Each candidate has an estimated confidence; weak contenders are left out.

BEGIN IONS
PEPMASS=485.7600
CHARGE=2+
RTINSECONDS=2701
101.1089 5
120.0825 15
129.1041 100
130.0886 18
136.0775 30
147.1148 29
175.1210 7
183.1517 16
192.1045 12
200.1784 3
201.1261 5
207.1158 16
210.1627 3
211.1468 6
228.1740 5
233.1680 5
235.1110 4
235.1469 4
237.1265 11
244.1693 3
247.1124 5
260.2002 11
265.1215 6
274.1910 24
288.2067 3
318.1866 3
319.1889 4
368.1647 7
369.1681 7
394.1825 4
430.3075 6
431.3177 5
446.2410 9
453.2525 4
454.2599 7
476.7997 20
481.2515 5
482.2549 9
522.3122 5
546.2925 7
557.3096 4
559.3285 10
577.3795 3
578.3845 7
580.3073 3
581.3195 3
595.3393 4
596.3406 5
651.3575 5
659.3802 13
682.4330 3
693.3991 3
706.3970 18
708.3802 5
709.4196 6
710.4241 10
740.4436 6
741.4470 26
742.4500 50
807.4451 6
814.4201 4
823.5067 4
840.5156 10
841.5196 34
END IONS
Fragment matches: 120.0825 [imm. F] | 136.0775 [imm. Y] | 175.1210 [y1] | 237.1265 [a2] | 247.1124 [b2-H2O] | 265.1215 [b2] | 274.1910 [y2] | 318.1866 [int FIG] | 394.1825 [b3-H2O] | 446.2410 [y4] | 559.3285 [y5] | 706.3970 [y6] | 807.4451 [y7]
Best candidate: YTFIGDVR
Conf.: very strong
Elemental formula: C45H67N11O13
Calculated monoisotopic mass: 969.4920 Da
Precursor mass error: +13.9 ppm
Intensity explained: 21%

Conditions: Digested with trypsin. Acquisition details: instrument Q Exactive HF-X, fragmentation HCD.